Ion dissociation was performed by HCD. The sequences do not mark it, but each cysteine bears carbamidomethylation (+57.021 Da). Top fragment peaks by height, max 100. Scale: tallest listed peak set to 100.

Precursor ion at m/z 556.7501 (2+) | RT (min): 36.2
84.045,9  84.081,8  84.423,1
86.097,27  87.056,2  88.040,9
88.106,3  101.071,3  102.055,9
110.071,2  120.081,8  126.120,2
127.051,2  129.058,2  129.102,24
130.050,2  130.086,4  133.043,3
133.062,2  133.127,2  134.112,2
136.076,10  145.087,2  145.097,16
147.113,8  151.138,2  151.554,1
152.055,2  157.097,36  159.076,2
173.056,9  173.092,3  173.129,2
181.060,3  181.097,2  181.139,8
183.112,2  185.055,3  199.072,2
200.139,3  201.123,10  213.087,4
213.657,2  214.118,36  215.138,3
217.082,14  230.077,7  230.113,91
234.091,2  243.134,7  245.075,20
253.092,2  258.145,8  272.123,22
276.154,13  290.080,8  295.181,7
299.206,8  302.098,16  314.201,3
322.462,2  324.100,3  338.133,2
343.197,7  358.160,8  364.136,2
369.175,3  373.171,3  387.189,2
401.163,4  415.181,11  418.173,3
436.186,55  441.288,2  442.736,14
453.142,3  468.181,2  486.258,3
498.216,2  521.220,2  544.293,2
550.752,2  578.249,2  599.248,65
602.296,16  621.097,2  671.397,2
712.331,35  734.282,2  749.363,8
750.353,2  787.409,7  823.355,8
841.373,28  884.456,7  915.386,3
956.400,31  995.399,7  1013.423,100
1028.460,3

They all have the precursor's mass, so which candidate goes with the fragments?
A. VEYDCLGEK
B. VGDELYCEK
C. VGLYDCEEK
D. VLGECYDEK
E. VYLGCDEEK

B - VGDELYCEK. Matched b and y ions per candidate: 3 for A, 11 for B, 5 for C, 3 for D and 3 for E.

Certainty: 0.99
Ions assigned:
1013.423 → y8
599.248 → y4
436.186 → y3
157.097 → b2
712.331 → y5
956.400 → y7
841.373 → y6
86.097 → imm L/I
129.102 → a2
272.123 → b3
245.075 → internal DE
302.098 → internal GDE
217.082 → internal DE-28
276.154 → y2
415.181 → internal GDEL
136.076 → imm Y
102.055 → imm E
173.056 → internal GD
88.040 → imm D
84.045 → imm E-18
147.113 → y1
258.145 → y2-18
84.081 → imm K-17
823.355 → y6-18
358.160 → internal DEL
290.080 → internal CE
243.134 → internal EL
401.163 → b4
130.086 → y1-17
373.171 → a4
133.043 → imm C(cam)
418.173 → y3-18
453.142 → internal YCE
215.138 → internal EL-28
324.100 → internal YC
521.220 → internal DELY